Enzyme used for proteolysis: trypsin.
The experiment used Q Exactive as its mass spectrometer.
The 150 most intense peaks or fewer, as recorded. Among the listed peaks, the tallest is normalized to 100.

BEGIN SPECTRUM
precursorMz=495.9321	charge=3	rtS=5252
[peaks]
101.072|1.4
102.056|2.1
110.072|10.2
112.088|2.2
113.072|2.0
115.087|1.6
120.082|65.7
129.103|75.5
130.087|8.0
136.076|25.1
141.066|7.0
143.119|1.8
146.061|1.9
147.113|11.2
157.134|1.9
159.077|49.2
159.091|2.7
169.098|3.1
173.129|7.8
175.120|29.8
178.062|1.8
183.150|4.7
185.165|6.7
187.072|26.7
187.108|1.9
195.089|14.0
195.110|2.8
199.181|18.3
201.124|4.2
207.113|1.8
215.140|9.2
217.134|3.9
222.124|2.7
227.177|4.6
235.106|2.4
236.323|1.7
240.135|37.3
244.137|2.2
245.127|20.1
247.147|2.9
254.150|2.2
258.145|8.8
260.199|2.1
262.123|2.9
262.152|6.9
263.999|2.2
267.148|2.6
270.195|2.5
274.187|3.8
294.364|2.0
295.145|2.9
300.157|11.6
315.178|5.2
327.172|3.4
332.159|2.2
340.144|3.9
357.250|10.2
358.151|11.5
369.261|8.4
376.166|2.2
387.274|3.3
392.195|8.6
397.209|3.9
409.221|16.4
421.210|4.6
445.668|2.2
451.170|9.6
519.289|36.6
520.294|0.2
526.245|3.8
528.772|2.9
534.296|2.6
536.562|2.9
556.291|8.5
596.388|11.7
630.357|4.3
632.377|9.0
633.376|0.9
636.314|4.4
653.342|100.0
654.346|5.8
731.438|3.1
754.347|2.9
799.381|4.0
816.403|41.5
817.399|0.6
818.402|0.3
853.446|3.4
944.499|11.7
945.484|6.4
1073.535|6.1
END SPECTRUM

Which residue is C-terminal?
Arginine [R].

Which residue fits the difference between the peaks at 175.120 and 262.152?
gap=87.032; residue=serine (S); residue mass=87.032

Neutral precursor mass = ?
With 1.00728 as the proton mass, (m/z − 1.00728) × 3 = 1484.774 Da.

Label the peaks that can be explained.
y1+ = 175.120 | y2+ = 262.152 | y3+ = 409.221 | y4+ = 556.291 | y5+ = 653.342 | y5++ = 327.172 | y6+ = 816.403 | y7+ = 944.499 | y8+ = 1073.535 | b2+ = 187.072 | b3+ = 300.157 | y2-H2O+ = 244.137 | y2-NH3+ = 245.127 | y3-NH3+ = 392.195 | y5-NH3+ = 636.314 | y6-NH3+ = 799.381 | a2+ = 159.077 | int. LI-CO = 199.181 | int. FS-CO = 207.113 | int. LI = 227.177 | int. FS = 235.106 | int. EK-H2O = 240.135 | int. EK = 258.145 | int. FF-CO = 267.148 | int. FF = 295.145 | int. EKY = 421.210 | int. IEKY = 534.296 | imm(E) = 102.056 | imm(R-NH3) = 112.088 | imm(F) = 120.082 | imm(Y) = 136.076 | y5+ 13C = 654.346 | y6+ 13C = 817.399 | y6+ 13C2 = 818.402

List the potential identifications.
DALIEKYPFFSR
Probability correct: 99%
Probably mixed in: RIVLNFNQDIVR [z=3] - b2+ = 270.195 | y2+ = 274.187 | b3+ = 369.261 | y3+ = 387.274 | b5+ = 596.388 | y5+ = 630.357